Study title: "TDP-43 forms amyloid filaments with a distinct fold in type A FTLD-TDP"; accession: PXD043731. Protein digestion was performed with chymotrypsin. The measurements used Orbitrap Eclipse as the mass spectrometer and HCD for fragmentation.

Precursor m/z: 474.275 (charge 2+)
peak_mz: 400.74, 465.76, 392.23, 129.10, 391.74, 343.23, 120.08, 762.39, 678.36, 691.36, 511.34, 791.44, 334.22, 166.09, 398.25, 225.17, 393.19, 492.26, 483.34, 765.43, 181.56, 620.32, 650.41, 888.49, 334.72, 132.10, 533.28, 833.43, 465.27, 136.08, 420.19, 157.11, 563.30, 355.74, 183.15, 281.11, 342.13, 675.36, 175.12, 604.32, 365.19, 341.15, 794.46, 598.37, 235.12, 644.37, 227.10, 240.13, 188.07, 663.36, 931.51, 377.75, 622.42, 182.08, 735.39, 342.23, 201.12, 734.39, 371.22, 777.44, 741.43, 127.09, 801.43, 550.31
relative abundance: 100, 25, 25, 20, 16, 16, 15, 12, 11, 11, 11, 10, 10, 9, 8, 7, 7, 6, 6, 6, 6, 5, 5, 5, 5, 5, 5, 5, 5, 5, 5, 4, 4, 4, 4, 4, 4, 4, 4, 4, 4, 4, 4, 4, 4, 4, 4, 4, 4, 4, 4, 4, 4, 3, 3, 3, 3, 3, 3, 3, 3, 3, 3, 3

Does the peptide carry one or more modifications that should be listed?
No, none.

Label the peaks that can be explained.
166.09 = y1 +F, 281.11 = y2 +D, 550.31 = y4 +IR, 678.36 = y6 +AG, 791.44 = y7 +L, 398.25 = b4, 511.34 = b5 +I, 334.22 = b6²⁺ +R, 391.74 = b7²⁺ +D, 420.19 = y3-NH3, 650.41 = b6-NH3, 765.43 = b7-NH3, 483.34 = a5, 465.27 = precursor-H2O²⁺, 465.76 = precursor-NH3²⁺, 120.08 = immonium F

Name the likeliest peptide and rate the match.
RLAGIRDF
How sure: 90%
Other possibilities: RQLLRDF, probability 10%